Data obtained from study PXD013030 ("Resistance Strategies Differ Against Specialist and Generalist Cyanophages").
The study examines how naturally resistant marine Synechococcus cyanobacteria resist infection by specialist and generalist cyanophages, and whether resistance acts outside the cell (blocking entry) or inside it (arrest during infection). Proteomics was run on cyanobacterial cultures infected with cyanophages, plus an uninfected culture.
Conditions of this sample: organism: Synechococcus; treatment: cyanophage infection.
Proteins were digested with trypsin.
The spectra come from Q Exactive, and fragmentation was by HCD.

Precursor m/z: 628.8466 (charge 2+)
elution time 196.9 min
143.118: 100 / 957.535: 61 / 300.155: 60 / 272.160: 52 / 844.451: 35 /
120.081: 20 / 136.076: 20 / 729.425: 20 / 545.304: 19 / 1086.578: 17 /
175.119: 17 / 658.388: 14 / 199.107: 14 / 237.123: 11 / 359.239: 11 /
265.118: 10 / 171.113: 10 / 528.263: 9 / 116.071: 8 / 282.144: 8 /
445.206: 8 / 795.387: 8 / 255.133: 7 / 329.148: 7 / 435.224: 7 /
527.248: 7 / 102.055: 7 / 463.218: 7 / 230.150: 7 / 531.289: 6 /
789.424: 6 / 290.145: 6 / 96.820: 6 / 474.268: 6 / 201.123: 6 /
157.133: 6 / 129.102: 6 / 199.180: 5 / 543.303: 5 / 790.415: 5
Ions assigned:
ion	m/z
y1	175.12
y3	359.24
y4	474.27
y5	545.30
y6	658.39
y7	729.43
y8	844.45
y9	957.54
y10	1086.58
b1	171.11
b2	300.16
b4	528.26
b2-H2O	282.14
a1	143.12
a2	272.16
E immonium	102.06
Putative IDs:
* (+57.02)-LELDALADALR 0.80
Observed mass: 1255.679 Da